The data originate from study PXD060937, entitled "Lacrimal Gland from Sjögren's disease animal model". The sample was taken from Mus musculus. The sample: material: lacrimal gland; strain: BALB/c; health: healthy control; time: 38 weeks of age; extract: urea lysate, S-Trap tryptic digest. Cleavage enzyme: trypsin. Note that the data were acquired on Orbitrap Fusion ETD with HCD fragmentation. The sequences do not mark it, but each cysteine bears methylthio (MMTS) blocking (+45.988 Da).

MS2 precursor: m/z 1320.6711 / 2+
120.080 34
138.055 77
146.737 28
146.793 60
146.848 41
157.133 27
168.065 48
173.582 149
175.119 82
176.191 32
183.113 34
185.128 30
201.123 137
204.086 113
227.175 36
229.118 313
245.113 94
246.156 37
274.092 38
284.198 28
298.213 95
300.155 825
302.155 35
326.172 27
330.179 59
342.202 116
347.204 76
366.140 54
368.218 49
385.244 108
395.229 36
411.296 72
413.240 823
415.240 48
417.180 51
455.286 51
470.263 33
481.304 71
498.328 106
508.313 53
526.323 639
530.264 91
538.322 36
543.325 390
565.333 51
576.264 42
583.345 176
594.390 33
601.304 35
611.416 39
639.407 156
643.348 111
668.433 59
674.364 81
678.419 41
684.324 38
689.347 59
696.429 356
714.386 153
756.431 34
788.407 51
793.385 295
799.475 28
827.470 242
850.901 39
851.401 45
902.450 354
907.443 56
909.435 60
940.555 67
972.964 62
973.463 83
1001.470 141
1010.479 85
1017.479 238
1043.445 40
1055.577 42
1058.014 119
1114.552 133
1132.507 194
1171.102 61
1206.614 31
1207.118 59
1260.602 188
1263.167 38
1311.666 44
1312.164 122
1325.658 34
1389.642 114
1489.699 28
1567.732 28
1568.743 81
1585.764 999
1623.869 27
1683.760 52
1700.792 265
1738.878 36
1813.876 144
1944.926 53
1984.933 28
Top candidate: DLAILLGMLDPVEKDDNNMPVTAR (0.99)
Elemental formula: C113H190N30O38S2 | Calculated monoisotopic mass: 2639.3299 Da | Error: -0.8 ppm | Share of listed intensity explained: 81% | Bonds covered: 21 of 23 | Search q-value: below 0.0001 | Source protein: Peroxiredoxin-6 (Prdx6, O08709) | Organism: Mus musculus | Precursor neutral mass: 2639.328 Da | Residues the ladder does not order: P11-V12, P20-V21
Ion assignments: 157.13 -> internal-LA-CO; 175.12 -> y1; 185.13 -> internal-LA; 201.12 -> a2; 227.18 -> internal-IL; 229.12 -> b2; 246.16 -> y2; 284.20 -> internal-LLG; 298.21 -> internal-LAI; 300.16 -> b3; 302.16 -> internal-LGM; 326.17 -> internal-LDP; 330.18 -> y3-NH3; 347.20 -> y3; 385.24 -> a4; 395.23 -> b4-H2O; 411.30 -> internal-LAIL; 413.24 -> b4; 415.24 -> internal-LLGM; 417.18 -> internal-GMLD; 498.33 -> a5; 508.31 -> b5-H2O; 526.32 -> b5; 543.33 -> y5; 611.42 -> a6; 639.41 -> b6; 668.43 -> a7; 674.36 -> y6; 678.42 -> b7-H2O; 684.32 -> internal-PVEKDD; 696.43 -> b7; 788.41 -> y7; 793.39 -> y14^2; 799.48 -> a8; 827.47 -> b8; 850.90 -> y15^2; 851.40 -> y15^2 isotope; 902.45 -> y8; 907.44 -> y16^2; 940.56 -> b9; 972.96 -> y17^2; 973.46 -> y17^2 isotope; 1001.47 -> y18^2; 1017.48 -> y9; 1055.58 -> b10; 1058.01 -> y19^2; 1114.55 -> y20^2; 1132.51 -> y10; 1171.10 -> y21^2; 1206.61 -> y22^2; 1207.12 -> y22^2 isotope; 1260.60 -> y11; 1263.17 -> y23^2; 1311.67 -> parent-H2O^2; 1312.16 -> parent-NH3^2; 1389.64 -> y12; 1568.74 -> y14-NH3; 1585.76 -> y14; 1623.87 -> b15; 1683.76 -> y15-NH3; 1700.79 -> y15; 1738.88 -> b16; 1813.88 -> y16; 1944.93 -> y17